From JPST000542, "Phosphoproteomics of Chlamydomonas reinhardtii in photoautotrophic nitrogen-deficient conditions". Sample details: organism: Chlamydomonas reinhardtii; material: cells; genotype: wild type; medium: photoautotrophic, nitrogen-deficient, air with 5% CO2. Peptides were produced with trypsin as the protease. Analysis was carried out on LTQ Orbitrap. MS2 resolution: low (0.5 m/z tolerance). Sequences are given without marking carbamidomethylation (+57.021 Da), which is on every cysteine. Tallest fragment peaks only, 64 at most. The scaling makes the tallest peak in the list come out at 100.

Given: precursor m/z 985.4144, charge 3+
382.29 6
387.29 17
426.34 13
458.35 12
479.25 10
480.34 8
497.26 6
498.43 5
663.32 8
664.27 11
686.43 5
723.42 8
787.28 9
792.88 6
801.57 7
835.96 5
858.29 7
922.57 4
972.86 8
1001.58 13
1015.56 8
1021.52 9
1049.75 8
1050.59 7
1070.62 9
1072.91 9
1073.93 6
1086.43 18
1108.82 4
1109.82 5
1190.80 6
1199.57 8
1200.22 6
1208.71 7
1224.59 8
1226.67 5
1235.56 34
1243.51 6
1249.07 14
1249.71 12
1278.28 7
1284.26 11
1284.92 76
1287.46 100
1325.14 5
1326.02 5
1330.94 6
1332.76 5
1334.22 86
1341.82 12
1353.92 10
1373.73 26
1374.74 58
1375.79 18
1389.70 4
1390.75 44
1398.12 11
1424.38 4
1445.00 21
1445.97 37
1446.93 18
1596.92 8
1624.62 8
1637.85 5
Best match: T(ph)AEPEEAEASEEAAEEEADAEEVAVLR
Certainty: 90%
Other candidates: TAEPEEAEAS(ph)EEAAEEEADAEEVAVLR (confidence 10%)
These differ only in where the modification sits.
Modifications: phosphorylation on T1
Molecular formula: C117H185N30O57P
Theoretical neutral mass: 2953.2237 Da
Explained intensity: 54%
Backbone bonds with an ion: 14 of 26
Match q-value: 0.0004
Peak assignments for the leading candidate: 382.29 is b3; 387.29 is y3; 458.35 is y4; 479.25 is b4; 664.27 is b13-H3PO4++; 686.43 is y6; 801.57 is y15++; 1001.58 is y9; 1021.52 is b20-H3PO4++; 1070.62 is b20++; 1109.82 is y21++; 1199.57 is b22++; 1200.22 is b23-H3PO4++; 1224.59 is b11; 1235.56 is b24-H3PO4++; 1249.07 is b23++; 1278.28 is y24-H2O++; 1284.92 is b24++ or b25-H3PO4++; 1287.46 is y24++; 1325.14 is b25-H2O++; 1334.22 is b25++; 1341.82 is b26-H3PO4++; 1390.75 is b26++; 1624.62 is b15